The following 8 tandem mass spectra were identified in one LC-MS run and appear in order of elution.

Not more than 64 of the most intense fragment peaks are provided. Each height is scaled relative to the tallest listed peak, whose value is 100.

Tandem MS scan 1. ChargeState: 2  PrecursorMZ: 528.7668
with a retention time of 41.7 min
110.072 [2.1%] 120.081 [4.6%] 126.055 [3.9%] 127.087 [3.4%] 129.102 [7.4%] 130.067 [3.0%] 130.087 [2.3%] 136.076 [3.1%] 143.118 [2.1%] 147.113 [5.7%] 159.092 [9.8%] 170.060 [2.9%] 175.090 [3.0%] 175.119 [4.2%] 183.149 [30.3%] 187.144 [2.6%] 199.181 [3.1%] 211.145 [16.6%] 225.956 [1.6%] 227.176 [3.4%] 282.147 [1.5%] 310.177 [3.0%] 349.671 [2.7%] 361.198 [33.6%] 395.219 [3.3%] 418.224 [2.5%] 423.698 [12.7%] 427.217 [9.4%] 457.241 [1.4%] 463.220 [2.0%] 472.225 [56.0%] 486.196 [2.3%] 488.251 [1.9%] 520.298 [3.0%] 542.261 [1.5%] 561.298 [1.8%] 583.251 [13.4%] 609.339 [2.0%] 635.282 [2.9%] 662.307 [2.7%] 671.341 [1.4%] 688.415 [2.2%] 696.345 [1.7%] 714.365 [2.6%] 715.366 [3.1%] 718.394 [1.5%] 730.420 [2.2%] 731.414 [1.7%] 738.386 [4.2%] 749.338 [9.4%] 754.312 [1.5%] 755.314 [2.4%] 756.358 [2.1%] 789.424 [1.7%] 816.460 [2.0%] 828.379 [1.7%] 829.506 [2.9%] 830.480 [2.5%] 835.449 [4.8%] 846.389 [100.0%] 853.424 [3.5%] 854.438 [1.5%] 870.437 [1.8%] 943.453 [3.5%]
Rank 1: LPPSWDWR (prob. 0.99)
Bond coverage: 6 of 7
Fragment matches:
  159.092 imm(W)
  175.119 y1
  183.149 a2
  211.145 b2
  282.147 int(PPS)
  361.198 y2
  423.698 y6²⁺
  463.220 y7-H2O²⁺
  472.225 y7²⁺
  486.196 int(PSWD)
  583.251 int(PPSWD)
  662.307 y4
  696.345 b6
  749.338 y5
  828.379 y6-H2O
  846.389 y6
  943.453 y7

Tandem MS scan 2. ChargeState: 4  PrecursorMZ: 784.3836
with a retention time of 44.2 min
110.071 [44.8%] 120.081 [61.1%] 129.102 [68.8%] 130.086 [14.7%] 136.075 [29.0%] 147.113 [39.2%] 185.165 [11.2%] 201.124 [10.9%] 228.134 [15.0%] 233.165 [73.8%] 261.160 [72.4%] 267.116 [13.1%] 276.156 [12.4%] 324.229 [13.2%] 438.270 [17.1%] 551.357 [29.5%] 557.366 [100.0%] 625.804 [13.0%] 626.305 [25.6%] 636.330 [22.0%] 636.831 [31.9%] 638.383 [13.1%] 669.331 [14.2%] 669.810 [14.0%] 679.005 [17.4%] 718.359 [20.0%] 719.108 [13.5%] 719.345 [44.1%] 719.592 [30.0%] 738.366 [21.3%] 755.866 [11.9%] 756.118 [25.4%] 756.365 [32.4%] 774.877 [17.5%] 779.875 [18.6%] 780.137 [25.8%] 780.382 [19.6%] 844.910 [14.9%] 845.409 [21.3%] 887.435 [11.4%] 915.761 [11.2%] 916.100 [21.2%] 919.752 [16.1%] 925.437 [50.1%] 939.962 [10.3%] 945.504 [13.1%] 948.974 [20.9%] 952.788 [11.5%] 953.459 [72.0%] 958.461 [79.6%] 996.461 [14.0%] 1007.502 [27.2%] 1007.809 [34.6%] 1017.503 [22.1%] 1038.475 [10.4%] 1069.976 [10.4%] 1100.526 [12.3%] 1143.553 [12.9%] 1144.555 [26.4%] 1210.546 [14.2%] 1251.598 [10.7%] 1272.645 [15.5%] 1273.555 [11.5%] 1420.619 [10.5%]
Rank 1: IFVGGLKDDIEEEHLSNHFSQYGEIEK picked at isotope +1 (prob. 0.99)
Bond coverage: 14 of 26
Fragment matches:
  110.071 imm(H)
  120.081 imm(F)
  129.102 y1-H2O
  130.086 y1-NH3
  136.075 imm(Y)
  147.113 y1
  201.124 int(LS)
  228.134 int(GGL)
  233.165 a2
  261.160 b2
  276.156 y2
  738.366 y6
  755.866 y26⁴⁺
  756.118 y26⁴⁺ 13C
  756.365 y26⁴⁺ 13C2
  779.875 precursor-NH3⁴⁺
  844.910 y14²⁺
  845.409 y14²⁺ 13C
  887.435 y22³⁺
  915.761 b24³⁺
  916.100 b24³⁺ 13C
  925.437 y24³⁺
  939.962 b17-H2O²⁺
  945.504 b9
  948.974 b17²⁺
  953.459 y8
  958.461 y25³⁺
  996.461 b26³⁺
  1017.503 b18²⁺
  1038.475 y17²⁺
  1100.526 y9

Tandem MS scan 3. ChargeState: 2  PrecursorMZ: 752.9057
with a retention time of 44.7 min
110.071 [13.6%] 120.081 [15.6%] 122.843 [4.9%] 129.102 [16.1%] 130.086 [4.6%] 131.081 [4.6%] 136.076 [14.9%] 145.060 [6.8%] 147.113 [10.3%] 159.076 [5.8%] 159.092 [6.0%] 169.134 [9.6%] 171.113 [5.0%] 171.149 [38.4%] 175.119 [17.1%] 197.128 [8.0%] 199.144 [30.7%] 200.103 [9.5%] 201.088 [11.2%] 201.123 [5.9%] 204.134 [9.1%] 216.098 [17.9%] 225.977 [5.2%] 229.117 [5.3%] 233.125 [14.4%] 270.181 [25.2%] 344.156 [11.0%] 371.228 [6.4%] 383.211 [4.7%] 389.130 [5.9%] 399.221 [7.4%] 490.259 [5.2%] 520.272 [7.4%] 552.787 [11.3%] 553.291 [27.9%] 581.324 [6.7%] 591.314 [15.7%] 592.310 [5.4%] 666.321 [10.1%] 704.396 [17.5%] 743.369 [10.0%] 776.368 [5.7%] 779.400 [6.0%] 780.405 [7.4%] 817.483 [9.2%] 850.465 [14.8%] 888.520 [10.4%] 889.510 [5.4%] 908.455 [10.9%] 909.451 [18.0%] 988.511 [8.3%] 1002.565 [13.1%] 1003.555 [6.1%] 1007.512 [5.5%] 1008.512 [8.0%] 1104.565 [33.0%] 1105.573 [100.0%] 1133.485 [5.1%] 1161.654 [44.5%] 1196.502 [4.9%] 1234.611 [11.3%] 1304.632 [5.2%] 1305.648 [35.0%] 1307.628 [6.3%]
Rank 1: SGAQPTIGTEIFVGK (prob. 0.85)
Bond coverage: 6 of 14
Fragment matches:
  120.081 imm(F)
  129.102 y1-H2O
  130.086 y1-NH3
  145.060 b2
  147.113 y1
  204.134 y2
  216.098 b3
  344.156 b4
  581.324 y11²⁺
  850.465 y8
  1161.654 y11

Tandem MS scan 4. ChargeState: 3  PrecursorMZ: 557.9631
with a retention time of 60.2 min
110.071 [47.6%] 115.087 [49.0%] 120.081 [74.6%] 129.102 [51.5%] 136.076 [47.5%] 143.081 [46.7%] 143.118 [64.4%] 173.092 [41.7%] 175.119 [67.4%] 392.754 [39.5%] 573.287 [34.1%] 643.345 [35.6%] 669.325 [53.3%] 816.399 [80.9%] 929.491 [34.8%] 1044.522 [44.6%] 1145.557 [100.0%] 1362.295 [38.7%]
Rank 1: AALTAVTDLFEEHVR (prob. 0.99)
Bond coverage: 7 of 14
Fragment matches:
  110.071 imm(H)
  115.087 a2
  120.081 imm(F)
  143.081 b2
  173.092 int(TA)
  175.119 y1
  573.287 y9²⁺
  669.325 y5
  816.399 y6
  929.491 y7
  1044.522 y8
  1145.557 y9

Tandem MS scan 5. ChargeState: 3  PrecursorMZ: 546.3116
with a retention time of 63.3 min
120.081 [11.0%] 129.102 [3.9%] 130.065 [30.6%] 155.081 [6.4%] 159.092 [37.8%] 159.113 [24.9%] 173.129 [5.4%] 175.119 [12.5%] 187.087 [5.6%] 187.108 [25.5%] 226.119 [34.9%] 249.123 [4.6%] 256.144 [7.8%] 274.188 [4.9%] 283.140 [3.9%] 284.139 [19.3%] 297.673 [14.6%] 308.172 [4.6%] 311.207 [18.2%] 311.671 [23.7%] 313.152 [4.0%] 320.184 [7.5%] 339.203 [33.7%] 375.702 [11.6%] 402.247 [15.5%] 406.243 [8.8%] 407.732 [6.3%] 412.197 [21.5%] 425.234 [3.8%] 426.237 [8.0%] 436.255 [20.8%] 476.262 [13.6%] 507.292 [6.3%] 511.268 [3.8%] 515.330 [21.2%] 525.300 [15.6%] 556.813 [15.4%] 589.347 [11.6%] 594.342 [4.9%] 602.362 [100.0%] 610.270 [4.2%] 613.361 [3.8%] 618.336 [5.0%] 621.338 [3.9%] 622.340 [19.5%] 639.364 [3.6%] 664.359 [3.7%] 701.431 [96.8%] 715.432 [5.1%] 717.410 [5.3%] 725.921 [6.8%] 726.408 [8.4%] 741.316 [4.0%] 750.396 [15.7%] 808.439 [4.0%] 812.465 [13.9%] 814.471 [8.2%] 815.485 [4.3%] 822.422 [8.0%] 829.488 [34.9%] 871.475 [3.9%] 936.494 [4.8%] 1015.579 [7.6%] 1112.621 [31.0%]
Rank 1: VSPGALPWQVSLQVR (prob. 0.99)
Bond coverage: 11 of 14
Fragment matches:
  155.081 int(PG)
  159.092 imm(W)
  159.113 a2
  175.119 y1
  187.108 b2
  226.119 int(PGA)
  256.144 int(PW-CO)
  274.188 y2
  284.139 int(PW)
  313.152 int(SPGA)
  339.203 int(PGAL)
  402.247 y3
  406.243 y7-H2O²⁺
  412.197 int(PWQ)
  436.255 int(PGALP)
  507.292 b6-H2O
  511.268 int(PWQV)
  515.330 y4
  525.300 b6
  556.813 y9²⁺
  602.362 y5
  613.361 y10²⁺
  701.431 y6
  725.921 y13²⁺
  808.439 b8
  812.465 y7-NH3
  829.488 y7
  936.494 b9
  1015.579 y8
  1112.621 y9

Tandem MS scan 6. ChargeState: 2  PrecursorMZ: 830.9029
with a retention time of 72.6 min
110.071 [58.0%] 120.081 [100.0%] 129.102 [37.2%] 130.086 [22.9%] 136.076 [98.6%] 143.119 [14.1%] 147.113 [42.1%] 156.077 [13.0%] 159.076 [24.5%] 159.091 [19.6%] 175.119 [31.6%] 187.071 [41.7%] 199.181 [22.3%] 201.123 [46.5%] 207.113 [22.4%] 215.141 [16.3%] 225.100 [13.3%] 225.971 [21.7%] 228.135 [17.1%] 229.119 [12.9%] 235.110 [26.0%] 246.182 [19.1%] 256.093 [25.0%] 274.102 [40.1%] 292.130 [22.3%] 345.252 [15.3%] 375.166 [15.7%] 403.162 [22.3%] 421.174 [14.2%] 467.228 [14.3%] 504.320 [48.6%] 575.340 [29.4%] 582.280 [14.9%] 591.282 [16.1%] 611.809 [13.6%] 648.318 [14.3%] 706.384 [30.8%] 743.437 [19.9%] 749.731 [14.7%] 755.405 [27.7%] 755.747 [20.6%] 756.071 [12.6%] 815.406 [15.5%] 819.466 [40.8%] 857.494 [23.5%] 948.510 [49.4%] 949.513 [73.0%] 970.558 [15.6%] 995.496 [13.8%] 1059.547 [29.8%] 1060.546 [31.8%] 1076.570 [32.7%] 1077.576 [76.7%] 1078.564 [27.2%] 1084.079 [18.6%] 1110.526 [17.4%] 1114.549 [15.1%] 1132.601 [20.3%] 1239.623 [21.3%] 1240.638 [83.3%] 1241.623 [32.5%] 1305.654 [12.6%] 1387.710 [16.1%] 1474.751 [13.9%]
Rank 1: GESFYQELMTEVVK picked at isotope +1 (prob. 0.99)
Bond coverage: 11 of 13
Fragment matches:
  120.081 imm(F)
  129.102 y1-H2O
  130.086 y1-NH3
  136.076 imm(Y)
  147.113 y1
  159.076 a2
  187.071 b2
  246.182 y2
  256.093 b3-H2O
  274.102 b3
  345.252 y3
  403.162 b4-H2O
  421.174 b4
  575.340 y5
  611.809 y10-NH3²⁺
  706.384 y6
  819.466 y7
  948.510 y8
  949.513 y8 13C
  1059.547 y9-NH3
  1060.546 y9-NH3 13C
  1076.570 y9
  1077.576 y9 13C
  1239.623 y10

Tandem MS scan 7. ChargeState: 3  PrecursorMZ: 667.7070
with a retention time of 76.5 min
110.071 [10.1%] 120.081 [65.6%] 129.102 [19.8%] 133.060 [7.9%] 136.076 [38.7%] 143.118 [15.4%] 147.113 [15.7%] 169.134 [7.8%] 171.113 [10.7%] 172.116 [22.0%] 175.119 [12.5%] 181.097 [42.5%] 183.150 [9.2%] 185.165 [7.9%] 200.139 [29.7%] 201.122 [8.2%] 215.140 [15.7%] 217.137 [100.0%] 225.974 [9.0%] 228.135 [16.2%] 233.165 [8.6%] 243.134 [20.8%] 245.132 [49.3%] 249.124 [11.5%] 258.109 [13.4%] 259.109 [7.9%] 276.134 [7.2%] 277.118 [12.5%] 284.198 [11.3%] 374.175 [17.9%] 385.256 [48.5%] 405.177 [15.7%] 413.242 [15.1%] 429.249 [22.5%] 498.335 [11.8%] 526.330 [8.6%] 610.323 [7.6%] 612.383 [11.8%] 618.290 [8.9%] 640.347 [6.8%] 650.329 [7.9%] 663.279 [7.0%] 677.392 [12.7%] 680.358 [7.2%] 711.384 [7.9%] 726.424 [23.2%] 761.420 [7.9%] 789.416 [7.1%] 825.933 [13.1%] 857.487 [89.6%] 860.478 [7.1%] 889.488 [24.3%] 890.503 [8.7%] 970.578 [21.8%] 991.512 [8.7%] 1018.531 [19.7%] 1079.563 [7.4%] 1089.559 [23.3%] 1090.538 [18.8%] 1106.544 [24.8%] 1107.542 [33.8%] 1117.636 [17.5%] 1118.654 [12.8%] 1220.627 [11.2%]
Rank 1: GLIEIISNAAEYNNIPIR picked at isotope +1 (prob. 0.85)
Bond coverage: 12 of 17
Fragment matches:
  136.076 imm(Y)
  143.118 a2
  171.113 b2
  175.119 y1
  284.198 b3
  385.256 y3
  413.242 b4
  498.335 y4
  526.330 b5
  612.383 y5
  726.424 y6
  889.488 y7
  1018.531 y8
  1089.559 y9

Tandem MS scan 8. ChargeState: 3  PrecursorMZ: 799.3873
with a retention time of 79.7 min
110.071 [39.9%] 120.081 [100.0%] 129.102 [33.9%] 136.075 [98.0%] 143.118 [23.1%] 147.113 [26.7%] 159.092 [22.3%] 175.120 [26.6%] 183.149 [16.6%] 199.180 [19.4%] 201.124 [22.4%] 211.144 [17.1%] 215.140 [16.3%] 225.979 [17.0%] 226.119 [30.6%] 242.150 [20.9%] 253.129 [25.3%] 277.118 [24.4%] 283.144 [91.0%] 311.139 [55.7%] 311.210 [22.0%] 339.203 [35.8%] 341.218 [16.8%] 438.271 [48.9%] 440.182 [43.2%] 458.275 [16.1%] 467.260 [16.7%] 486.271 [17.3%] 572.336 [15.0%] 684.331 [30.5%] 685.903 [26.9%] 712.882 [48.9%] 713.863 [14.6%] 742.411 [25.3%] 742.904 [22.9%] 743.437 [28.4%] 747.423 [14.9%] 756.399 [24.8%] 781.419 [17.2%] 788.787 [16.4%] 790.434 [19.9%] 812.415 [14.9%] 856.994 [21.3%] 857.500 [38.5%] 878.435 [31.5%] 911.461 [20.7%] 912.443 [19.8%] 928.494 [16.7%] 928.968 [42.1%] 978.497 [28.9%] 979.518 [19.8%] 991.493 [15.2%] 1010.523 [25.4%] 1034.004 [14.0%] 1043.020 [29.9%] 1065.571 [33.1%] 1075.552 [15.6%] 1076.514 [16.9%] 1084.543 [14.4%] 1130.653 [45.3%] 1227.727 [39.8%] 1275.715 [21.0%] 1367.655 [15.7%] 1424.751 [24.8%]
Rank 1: YFEVTDESPYVHFLSLFSSK picked at isotope +1 (prob. 0.90)
Bond coverage: 8 of 19
Fragment matches:
  110.071 imm(H)
  120.081 imm(F)
  129.102 y1-H2O
  136.075 imm(Y)
  147.113 y1
  201.124 int(VT)
  277.118 int(FE)
  283.144 a2
  311.139 b2
  440.182 b3
  712.882 y12²⁺
  756.399 y13²⁺
  812.415 y14-NH3²⁺
  878.435 y15²⁺
  928.968 y16²⁺
  978.497 y17²⁺
  1034.004 y18-H2O²⁺
  1043.020 y18²⁺
  1065.571 y9
  1424.751 y12

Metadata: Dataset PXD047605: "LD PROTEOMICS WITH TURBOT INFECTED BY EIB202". Material from Scophthalmus maximus was analysed. The sample: material: liver lipid droplets; time: 48 hours post-injection; treatment: PBS injection (control). The digesting enzyme was trypsin. Precursors were fragmented using HCD; instrument: Q Exactive HF.